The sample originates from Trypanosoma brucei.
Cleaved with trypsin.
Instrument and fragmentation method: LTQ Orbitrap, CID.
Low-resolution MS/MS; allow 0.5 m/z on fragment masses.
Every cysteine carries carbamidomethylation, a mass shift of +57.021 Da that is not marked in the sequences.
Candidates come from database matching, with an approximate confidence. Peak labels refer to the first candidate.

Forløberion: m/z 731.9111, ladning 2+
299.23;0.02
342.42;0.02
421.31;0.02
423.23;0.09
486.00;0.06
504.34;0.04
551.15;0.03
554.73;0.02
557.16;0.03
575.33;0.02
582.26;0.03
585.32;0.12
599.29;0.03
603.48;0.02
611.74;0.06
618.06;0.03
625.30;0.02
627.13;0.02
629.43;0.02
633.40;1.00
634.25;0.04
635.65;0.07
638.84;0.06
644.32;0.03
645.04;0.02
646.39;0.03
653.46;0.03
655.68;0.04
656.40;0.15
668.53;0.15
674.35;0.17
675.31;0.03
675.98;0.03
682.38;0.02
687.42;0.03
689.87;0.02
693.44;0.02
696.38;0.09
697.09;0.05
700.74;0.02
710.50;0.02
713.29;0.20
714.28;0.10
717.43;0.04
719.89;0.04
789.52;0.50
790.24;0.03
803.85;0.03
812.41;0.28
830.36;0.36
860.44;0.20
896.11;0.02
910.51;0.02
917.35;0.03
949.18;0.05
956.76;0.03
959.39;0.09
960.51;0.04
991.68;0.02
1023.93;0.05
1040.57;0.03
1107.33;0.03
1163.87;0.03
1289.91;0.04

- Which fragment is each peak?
  - y3, 423.23
- y5, 633.40
- y7, 789.52
- y8, 860.44
- y9, 959.39
- b5, 504.34
- b6, 603.48
- b7, 674.35
- b9, 830.36
- b11, 1040.57
- b6-H2O, 585.32
- b7-H2O, 656.40
- b8-H2O, 713.29
- b9-H2O, 812.41
- a6, 575.33
- y5 M+1, 634.25
- b7 M+1, 675.31
- b8-H2O M+1, 714.28
- y9 M+1, 960.51

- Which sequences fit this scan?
  - SVLGFVAGVPITM[Oxidation]R (prob. 99%)

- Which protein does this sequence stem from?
  Glycylpeptide N-tetradecanoyltransferase (Tb10.61.2550, Q388H8), residues 115 to 128.

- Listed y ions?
  y3, y5, y7, y8 and y9.